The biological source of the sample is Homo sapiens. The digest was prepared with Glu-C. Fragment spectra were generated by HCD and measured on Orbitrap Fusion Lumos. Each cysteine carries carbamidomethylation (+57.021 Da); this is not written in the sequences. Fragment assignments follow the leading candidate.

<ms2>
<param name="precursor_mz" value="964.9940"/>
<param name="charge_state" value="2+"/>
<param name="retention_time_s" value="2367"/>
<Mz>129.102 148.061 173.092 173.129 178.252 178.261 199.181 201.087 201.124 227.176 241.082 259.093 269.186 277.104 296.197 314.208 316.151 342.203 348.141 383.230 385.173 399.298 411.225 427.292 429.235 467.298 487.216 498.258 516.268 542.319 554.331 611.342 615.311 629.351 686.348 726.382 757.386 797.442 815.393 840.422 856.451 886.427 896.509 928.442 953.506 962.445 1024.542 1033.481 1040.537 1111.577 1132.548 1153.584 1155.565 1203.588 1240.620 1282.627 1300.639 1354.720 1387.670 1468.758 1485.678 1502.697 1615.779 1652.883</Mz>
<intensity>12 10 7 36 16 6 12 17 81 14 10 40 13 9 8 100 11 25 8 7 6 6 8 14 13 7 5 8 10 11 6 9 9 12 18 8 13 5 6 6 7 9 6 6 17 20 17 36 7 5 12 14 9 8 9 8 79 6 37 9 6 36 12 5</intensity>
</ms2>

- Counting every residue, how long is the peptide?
  19 residues long.

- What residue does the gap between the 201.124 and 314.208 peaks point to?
  The gap amounts to 113.084; the matching residue is leucine or isoleucine (L/I) at residue mass 113.084.

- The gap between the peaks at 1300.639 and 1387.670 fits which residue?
  That is a gap of 87.031, so it matches serine (S) (residue mass 87.032).

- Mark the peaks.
  m/z 148.06: y1+
m/z 277.10: y2+
m/z 348.14: y3+
m/z 962.45: y9+
m/z 1033.48: y10+
m/z 1132.55: y11+
m/z 1203.59: y12+
m/z 1300.64: y13+
m/z 1387.67: y14+
m/z 1502.70: y15+
m/z 1615.78: y16+
m/z 201.12: b2+
m/z 314.21: b3+
m/z 427.29: b4+
m/z 542.32: b5+
m/z 629.35: b6+
m/z 797.44: b8+
m/z 896.51: b9+
m/z 1354.72: b14+
m/z 1468.76: b15+
m/z 1652.88: b17+
m/z 259.09: y2-H2O+
m/z 1282.63: y13-H2O+
m/z 1485.68: y15-NH3+
m/z 296.20: b3-H2O+
m/z 611.34: b6-H2O+
m/z 173.13: a2+
m/z 399.30: a4+
m/z 173.09: int(AE-CO)
m/z 199.18: int(LL-CO)
m/z 201.09: int(AE)
m/z 227.18: int(LL)
m/z 316.15: int(LDS)
m/z 342.20: int(LLD)
m/z 429.24: int(LLDS)
m/z 467.30: int(PAVAK)
m/z 554.33: int(PAVAKS)

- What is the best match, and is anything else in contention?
  1. SLLLDSPAVAKSGDNLAEE (prob. 99%)